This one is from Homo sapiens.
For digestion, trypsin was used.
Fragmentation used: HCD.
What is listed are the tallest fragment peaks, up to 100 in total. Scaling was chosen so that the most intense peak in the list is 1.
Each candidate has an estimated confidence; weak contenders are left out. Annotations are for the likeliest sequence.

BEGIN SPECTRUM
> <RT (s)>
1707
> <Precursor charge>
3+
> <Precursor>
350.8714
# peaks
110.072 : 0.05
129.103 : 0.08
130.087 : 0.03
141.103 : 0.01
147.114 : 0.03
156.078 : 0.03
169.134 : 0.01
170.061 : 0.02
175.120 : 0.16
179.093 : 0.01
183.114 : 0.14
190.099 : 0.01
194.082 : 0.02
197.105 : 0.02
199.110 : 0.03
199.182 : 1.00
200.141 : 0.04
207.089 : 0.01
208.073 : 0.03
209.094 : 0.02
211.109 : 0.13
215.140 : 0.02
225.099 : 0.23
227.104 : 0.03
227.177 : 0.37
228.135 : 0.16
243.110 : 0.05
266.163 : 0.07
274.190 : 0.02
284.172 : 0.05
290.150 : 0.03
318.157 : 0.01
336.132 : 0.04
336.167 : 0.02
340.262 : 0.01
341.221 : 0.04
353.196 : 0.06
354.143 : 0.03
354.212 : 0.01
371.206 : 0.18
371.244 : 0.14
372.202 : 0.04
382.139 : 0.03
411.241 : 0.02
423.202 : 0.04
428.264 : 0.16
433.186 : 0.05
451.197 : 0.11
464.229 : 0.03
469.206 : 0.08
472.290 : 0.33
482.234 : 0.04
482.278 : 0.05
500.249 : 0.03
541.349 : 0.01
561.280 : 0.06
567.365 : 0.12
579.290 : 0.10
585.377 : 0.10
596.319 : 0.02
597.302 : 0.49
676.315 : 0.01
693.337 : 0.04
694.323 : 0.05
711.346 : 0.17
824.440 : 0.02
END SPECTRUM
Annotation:
y1 +K: 147.11
y2 +H: 284.17
y3 +S: 371.21
y4 +Q(+0.98): 500.25
y5 +P: 597.30
y6 +N: 711.35
b2 +IL: 227.18
b3 +L: 340.26
y1-H2O: 129.10
y1-NH3: 130.09
y2-H2O: 266.16
y3-H2O: 353.20
y4-H2O: 482.23
y5-H2O: 579.29
y5-H2O++: 290.15
y6-H2O: 693.34
y6-NH3: 694.32
a2: 199.18
internal-SH-CO: 197.11
internal-PQ(+0.98)-CO: 199.11
internal-LN-CO: 200.14
internal-SH-H2O: 207.09
internal-SH: 225.10
internal-PQ(+0.98): 227.10
internal-LN: 228.14
internal-Q(+0.98)SH-H2O: 336.13
internal-LLN: 341.22
internal-Q(+0.98)SH: 354.14
internal-PQ(+0.98)SH: 451.20
immonium H: 110.07
Proposed peptides:
#1 ILLNPQ(+0.98)SHK	almost certain, 99%
PTMs: deamidation on Q6
Monoisotopic mass: 1049.5869 Da
Mass error: +5.2 ppm
Backbone bonds with an ion: 7 of 8
From protein: Ceramide kinase-like protein (CERKL, Q49MI3)
Taxon: Homo sapiens
Precursor neutral mass: 1049.592 Da